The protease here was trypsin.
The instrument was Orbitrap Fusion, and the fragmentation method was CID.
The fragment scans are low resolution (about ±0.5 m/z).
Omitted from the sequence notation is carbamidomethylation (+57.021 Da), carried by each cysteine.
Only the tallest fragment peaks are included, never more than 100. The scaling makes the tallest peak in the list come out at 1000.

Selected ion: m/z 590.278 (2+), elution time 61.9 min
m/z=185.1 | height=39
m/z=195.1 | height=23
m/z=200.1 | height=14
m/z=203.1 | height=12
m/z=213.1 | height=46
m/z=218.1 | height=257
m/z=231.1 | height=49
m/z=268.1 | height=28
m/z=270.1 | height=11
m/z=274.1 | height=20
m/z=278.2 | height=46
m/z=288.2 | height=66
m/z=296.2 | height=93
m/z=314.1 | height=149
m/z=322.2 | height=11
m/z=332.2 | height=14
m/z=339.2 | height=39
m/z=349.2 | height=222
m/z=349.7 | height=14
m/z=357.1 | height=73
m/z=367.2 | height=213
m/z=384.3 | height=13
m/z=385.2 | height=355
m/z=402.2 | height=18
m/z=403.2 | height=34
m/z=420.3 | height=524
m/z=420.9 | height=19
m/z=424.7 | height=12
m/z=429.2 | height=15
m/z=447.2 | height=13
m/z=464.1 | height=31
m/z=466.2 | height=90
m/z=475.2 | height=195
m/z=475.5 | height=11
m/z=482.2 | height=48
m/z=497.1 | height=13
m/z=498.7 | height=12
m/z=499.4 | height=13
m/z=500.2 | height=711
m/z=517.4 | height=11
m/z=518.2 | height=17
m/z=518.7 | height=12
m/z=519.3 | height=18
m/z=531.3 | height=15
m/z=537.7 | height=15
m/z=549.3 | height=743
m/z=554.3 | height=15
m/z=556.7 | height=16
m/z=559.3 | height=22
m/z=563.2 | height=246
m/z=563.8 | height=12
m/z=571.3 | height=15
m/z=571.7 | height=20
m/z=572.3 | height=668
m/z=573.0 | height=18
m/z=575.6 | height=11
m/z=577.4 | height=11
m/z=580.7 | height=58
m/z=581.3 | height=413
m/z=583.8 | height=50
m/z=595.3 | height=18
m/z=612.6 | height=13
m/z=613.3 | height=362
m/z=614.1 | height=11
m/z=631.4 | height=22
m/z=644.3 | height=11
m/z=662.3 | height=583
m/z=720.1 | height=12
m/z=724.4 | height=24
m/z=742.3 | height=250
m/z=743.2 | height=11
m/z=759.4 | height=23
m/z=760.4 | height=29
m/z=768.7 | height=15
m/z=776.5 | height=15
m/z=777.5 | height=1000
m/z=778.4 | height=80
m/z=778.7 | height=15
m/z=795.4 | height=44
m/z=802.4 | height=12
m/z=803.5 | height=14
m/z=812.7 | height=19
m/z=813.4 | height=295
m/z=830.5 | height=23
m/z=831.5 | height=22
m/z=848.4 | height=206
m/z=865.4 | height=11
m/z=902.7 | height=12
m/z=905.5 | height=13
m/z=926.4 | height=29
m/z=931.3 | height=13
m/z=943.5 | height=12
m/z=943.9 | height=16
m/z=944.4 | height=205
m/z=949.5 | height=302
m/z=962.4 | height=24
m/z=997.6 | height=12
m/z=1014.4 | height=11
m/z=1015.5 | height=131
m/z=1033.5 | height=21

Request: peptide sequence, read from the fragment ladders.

The 2+ precursor ion, m/z 590.278, has neutral mass 1178.541 Da.

The y series is read from the C-terminus and starts from water plus a proton (19.018):
y2 218.1: +199.1 = a gap, perhaps A + K/Q
y3 349.2: +131.1 = M
y4 420.3: +71.1 = A
y5 549.3: +129.0 = E
y6 662.3: +113.0 = L/I
y7 777.5: +115.2 = D
y8 848.4: +70.9 = A
y9 949.5: +101.1 = T
Remaining mass between the last y ion and MH+: 230.0 = a gap, perhaps D + D, or E + T, or M + V

b ions in order from the N-terminus, measured from a proton (1.007):
b2 231.1: +230.1 = a gap, perhaps D + D, or E + T, or M + V
b? 631.4: +400.3 = an unassigned stretch
b? 962.4: +331.0 = an unassigned stretch
From the final b ion to the whole peptide (MH+ minus water): 199.1 = a gap, perhaps A + K/Q

These steps get as far as [230.1 Da]TADLEAM[199.1 Da], leaving the gaps open. Leu and Ile weigh the same, so both are written L.

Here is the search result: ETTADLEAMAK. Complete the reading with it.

ET weighs 230.090, for the gap of 230.1.
AK weighs 199.132, for the gap of 199.1.
The peptide's calculated mass is 1178.549 Da.

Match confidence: 99%
What each peak is: 213.1 (b2-H2O); 218.1 (y2); 231.1 (b2); 314.1 (b3-H2O); 349.2 (y3); 385.2 (b4-H2O); 420.3 (y4); 475.2 (y9++); 500.2 (b5-H2O); 549.3 (y5); 581.3 (precursor-H2O++); 613.3 (b6-H2O); 631.4 (b6); 662.3 (y6); 742.3 (b7-H2O); 743.2 (b7-H2O iso1); 759.4 (y7-H2O); 777.5 (y7); 778.4 (y7 iso1); 813.4 (b8-H2O); 830.5 (y8-H2O); 848.4 (y8); 944.4 (b9-H2O); 949.5 (y9); 962.4 (b9); 1015.5 (b10-H2O)